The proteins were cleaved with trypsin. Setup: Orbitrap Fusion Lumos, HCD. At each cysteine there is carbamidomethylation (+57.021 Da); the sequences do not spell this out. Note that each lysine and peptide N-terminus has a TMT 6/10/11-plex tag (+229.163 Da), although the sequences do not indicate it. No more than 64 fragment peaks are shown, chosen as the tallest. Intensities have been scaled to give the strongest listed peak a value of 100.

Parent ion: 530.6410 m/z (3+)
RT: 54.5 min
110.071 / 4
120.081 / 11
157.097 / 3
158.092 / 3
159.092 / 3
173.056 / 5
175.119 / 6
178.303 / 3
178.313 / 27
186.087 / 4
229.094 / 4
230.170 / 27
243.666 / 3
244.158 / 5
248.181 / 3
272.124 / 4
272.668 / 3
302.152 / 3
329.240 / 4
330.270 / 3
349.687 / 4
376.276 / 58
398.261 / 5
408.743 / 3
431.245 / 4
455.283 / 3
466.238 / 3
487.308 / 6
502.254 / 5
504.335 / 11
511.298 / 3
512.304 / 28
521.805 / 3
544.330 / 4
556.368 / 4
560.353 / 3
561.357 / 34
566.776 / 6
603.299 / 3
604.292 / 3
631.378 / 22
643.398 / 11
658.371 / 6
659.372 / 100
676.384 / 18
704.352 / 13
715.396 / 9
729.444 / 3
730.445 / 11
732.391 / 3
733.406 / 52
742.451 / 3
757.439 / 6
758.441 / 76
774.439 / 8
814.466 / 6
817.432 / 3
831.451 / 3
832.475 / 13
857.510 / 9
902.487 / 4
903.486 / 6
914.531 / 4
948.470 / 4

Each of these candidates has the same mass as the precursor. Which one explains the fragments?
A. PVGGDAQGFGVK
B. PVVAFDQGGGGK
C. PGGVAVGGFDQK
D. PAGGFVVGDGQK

The answer is D, PAGGFVVGDGQK.

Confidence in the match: 0.99
Peak labels: immonium F 120.08 | internal-VG 157.10 | internal-GQ-CO 158.09 | internal-GD 173.06 | internal-GQ 186.09 | cleaved tag 230.17 | y2-NH3²⁺ 244.16 | internal-VGD 272.12 | y3-NH3²⁺ 272.67 | y1 376.28 | b2 398.26 | b3 455.28 | y2-NH3 487.31 | y2 504.34 | b4 512.30 | y3-NH3 544.33 | y3 561.36 | a5 631.38 | y4-H2O 658.37 | b5 659.37 | y4 676.38 | y5-H2O 715.40 | a6 730.45 | y5 733.41 | b6 758.44 | y6-H2O 814.47 | y6 832.48 | b7 857.51 | b8 914.53